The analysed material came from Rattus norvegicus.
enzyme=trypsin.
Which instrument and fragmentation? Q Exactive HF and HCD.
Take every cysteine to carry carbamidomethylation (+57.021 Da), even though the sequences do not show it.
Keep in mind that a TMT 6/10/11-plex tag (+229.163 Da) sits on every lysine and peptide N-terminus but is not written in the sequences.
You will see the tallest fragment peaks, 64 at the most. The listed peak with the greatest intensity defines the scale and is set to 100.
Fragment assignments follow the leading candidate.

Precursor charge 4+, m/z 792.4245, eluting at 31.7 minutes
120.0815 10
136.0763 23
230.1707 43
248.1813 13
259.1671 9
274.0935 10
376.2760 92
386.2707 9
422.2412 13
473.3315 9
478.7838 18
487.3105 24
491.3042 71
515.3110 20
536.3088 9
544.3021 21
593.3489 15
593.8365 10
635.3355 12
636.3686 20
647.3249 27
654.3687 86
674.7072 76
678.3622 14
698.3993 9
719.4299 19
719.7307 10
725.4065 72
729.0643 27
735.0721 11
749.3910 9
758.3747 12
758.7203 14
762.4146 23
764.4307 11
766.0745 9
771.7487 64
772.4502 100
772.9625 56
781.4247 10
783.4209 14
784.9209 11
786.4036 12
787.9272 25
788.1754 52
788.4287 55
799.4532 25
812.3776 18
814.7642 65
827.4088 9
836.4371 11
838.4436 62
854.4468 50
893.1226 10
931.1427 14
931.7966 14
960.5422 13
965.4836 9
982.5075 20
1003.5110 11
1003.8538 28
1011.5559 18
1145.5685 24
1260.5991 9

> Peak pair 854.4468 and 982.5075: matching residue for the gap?
Measured gap 128.0607 versus residue mass 128.0586: a match to glutamine (Q).

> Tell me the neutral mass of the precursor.
The expression (m/z − 1.00728) × 4 evaluates to 3165.669 Da.

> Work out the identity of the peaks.
376.2760 y1 +K, 491.3042 y2 +D, 654.3687 y3 +Y, 725.4065 y4 +A, 854.4468 y5 +E, 982.5075 y6 +Q, 1145.5685 y7 +Y, 1260.5991 y8 +D, 812.3776 y11²⁺ +PHE, 386.2707 b1 +R, 422.2412 b5²⁺, 478.7838 b6²⁺ +I, 544.3021 b7²⁺ +M, 593.8365 b8²⁺ +V, 515.3110 b9³⁺ +K, 593.3489 b11³⁺ +PH, 636.3686 b12³⁺ +E, 1011.5559 b13²⁺ +D, 674.7072 b13³⁺, 729.0643 b14³⁺ +Y, 771.7487 b15³⁺ +Q, 814.7642 b16³⁺ +E, 838.4436 b17³⁺ +A, 931.1427 b19³⁺ +YD, 836.4371 y5-H2O, 965.4836 y6-NH3, 787.9272 prec-H2O⁴⁺, 788.1754 prec-NH3⁴⁺, 136.0763 immonium Y, 230.1707 tag ion, 788.4287 prec-NH3⁴⁺ iso1

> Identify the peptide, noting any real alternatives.
* RPTCVIMVKPHEDYQEAYDK | 99%

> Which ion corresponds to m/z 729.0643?
The ion b14³⁺ accounts for m/z 729.0643: the first 14 residues (RPTCVIMVKPHEDY), charge 3+.